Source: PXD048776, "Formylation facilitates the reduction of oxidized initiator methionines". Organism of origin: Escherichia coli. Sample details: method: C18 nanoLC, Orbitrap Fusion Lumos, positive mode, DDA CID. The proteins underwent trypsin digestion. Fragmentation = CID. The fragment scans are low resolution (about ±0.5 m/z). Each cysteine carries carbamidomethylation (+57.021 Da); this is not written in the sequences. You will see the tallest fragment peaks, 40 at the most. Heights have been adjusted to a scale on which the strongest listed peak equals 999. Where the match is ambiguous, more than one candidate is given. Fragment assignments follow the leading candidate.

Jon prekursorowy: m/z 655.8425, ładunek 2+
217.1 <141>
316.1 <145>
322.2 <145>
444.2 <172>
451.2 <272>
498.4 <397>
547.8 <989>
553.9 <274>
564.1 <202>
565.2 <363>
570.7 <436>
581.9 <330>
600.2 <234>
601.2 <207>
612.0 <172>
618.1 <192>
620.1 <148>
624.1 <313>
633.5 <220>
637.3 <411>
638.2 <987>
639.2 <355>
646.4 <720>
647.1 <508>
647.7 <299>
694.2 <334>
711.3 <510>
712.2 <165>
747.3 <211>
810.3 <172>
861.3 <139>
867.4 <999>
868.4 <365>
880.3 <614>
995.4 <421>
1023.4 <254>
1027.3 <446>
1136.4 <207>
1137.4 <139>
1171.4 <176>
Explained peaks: 217.1 is b2 | 316.1 is b3 | 444.2 is b4 | 451.2 is y3 | 498.4 is y8++ | 547.8 is y9++ | 600.2 is b6 | 646.4 is precursor-H2O++ | 647.7 is precursor-NH3++ | 711.3 is y5 | 712.2 is y5 M+1 | 747.3 is b7 | 810.3 is y6 | 867.4 is y7 | 868.4 is y7 M+1 | 995.4 is y8 | 1023.4 is b9 | 1136.4 is b10 | 1137.4 is b10 M+1
Putative IDs:
1. SEVQGVM[+15.9949]LYLR | 99%
Modifications: oxidation on M7
Precursor mass error: +0.3 ppm
Precursor neutral mass: 1309.670 Da